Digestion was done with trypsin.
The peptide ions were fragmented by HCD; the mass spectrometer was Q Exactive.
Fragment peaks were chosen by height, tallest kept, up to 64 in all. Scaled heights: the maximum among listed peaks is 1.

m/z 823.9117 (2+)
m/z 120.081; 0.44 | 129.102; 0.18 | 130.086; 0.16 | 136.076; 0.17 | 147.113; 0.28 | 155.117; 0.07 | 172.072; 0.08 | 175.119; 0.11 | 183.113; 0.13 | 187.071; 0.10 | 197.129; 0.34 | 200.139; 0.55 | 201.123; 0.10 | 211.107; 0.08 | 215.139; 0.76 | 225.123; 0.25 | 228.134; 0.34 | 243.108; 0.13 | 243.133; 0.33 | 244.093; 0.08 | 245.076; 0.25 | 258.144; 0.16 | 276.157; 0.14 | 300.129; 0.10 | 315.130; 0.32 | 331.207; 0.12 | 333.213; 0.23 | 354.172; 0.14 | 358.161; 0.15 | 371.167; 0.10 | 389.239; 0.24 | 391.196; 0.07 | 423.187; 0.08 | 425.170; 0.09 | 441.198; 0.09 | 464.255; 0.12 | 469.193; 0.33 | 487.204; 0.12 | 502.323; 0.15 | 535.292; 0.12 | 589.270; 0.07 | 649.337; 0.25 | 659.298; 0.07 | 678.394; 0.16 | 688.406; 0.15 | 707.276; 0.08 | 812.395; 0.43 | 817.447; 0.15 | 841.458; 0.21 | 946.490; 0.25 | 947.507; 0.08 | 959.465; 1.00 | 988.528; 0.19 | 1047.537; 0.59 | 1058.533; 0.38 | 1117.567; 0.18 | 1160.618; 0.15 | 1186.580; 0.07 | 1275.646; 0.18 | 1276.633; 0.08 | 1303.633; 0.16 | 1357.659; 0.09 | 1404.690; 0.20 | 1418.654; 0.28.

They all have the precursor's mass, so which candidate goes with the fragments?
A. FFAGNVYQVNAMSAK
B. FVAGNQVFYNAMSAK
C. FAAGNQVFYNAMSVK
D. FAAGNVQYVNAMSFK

Final answer: C, FAAGNQVFYNAMSVK. Ion matches (b and y): 1 for A, 1 for B, 11 for C and 4 for D.

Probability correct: 90%
Identified fragments: {"y8": 959.465, "imm. F": 120.081, "y7": 812.395, "y9": 1058.533, "y1": 147.113, "y6": 649.337, "y3": 333.213, "y1-H2O": 129.102, "imm. Y": 136.076, "y1-NH3": 130.086, "int(AGN)": 243.108, "y4": 464.255, "y5": 535.292, "int(GNQ)": 300.129, "int(AGNQ)": 371.167, "y12": 1357.659, "b6": 589.270, "y10": 1186.580}